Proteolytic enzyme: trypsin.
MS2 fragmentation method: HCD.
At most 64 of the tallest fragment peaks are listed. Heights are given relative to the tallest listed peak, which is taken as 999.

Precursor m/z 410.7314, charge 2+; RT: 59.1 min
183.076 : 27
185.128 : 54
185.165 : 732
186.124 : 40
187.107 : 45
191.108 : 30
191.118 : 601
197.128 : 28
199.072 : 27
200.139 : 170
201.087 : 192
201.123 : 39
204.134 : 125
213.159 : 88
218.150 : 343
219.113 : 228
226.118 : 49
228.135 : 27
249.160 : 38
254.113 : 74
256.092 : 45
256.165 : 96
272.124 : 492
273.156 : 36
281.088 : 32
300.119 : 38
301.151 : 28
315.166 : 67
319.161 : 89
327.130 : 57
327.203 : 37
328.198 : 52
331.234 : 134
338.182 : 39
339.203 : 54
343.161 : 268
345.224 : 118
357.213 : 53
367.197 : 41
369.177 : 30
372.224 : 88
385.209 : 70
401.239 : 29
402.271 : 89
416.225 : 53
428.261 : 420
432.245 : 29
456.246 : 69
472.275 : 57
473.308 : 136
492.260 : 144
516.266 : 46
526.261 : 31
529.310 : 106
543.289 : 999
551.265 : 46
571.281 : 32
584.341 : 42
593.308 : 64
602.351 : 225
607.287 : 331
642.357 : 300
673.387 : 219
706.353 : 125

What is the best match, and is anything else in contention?
- FAEAAIAK (prob. 0.99)

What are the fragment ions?
a2 191.118 | y2-H2O 200.139 | y2-NH3 201.123 | y2 218.150 | b2 219.113 | internal AEA-H2O 254.113 | internal AAI 256.165 | internal AEA 272.124 | internal AAIA 327.203 | y3 331.234 | internal AEAA 343.161 | internal EAAI 385.209 | y4 402.271 | y5 473.308 | y6-H2O 584.341 | y6 602.351 | y7 673.387
Further peaks fit a co-eluting peptide: LVDM[Oxidation]GLR (2+), giving b2 213.159 | y3 345.224 | y4 492.260 | y5 607.287 | y6 706.353